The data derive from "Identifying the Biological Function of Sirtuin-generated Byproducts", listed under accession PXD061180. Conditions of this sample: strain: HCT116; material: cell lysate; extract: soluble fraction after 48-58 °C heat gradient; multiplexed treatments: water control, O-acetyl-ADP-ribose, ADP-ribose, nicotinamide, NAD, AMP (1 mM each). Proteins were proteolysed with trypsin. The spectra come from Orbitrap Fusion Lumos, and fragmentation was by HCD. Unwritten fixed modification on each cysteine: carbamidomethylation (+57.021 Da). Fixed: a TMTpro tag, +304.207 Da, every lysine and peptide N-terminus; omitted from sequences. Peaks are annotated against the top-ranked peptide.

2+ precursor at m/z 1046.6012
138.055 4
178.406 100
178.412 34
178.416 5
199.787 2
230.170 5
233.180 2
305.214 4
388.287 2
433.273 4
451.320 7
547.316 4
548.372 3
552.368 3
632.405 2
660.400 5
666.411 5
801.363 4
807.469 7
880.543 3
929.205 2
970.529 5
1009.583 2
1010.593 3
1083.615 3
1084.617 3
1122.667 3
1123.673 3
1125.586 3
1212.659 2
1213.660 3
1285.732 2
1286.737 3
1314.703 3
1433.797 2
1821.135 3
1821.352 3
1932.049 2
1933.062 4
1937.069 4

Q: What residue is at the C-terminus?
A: Lysine (K).

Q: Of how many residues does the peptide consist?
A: Residue count: 12.

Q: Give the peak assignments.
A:
305.21 → intact tag
433.27 → b1
451.32 → y1
547.32 → b2
552.37 → y2
632.41 → a3
660.40 → b3
666.41 → y3
807.47 → b4
880.54 → y5
970.53 → b5
1009.58 → y6
1010.59 → y6 isotope
1083.62 → b6
1084.62 → b6 isotope
1122.67 → y7
1123.67 → y7 isotope
1212.66 → b7
1285.73 → y8
1286.74 → y8 isotope

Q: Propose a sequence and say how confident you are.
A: QNLFYLETLNTK
How sure: 99%

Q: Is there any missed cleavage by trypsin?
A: The peptide contains none.